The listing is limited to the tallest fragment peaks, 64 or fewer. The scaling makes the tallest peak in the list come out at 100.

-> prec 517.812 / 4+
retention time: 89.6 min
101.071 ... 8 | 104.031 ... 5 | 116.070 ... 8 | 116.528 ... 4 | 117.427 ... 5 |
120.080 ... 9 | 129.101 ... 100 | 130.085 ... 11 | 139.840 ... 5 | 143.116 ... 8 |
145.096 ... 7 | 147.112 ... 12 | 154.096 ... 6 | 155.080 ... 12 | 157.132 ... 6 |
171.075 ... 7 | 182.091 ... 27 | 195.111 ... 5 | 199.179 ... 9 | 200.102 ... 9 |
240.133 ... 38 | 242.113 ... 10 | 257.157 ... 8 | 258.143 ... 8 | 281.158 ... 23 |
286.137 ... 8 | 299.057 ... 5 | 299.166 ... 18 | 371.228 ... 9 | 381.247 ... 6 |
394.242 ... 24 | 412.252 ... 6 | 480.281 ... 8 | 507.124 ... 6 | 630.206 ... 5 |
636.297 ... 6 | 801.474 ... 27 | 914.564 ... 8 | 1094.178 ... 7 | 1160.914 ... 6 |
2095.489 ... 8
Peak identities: 147.112 (y1 +K); 801.474 (y7); 914.564 (y8 +I); 200.102 (b2 +QA); 299.166 (b3 +V); 412.252 (b4 +L); 129.101 (y1-H2O); 130.085 (y1-NH3); 182.091 (b2-H2O); 281.158 (b3-H2O); 394.242 (b4-H2O); 101.071 (a1); 286.137 (int GLD); 371.228 (int LEK)
Top hit: QAVLISTALEKIGLDIQKK 0.90
Calculated monoisotopic mass: 2067.2303 Da; Backbone bonds with an ion: 6 of 18; From protein: BldKB, putative ABC transport system lipoprotein (bldKB, Q93IU2); Location: 451-469; Protein's organism: Streptomyces coelicolor; Order not shown by the fragments: Q1-A2, I5-K11, G13-K18

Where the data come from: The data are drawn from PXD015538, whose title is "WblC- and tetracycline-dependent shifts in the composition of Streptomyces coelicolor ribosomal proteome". Taxon: Streptomyces coelicolor A3(2). The sample: strain: A3(2); material: 70S ribosome fraction; genotype: wild type; treatment: untreated. The digestion used trypsin. The fragmentation method was HCD, and the measurements were made on Q Exactive.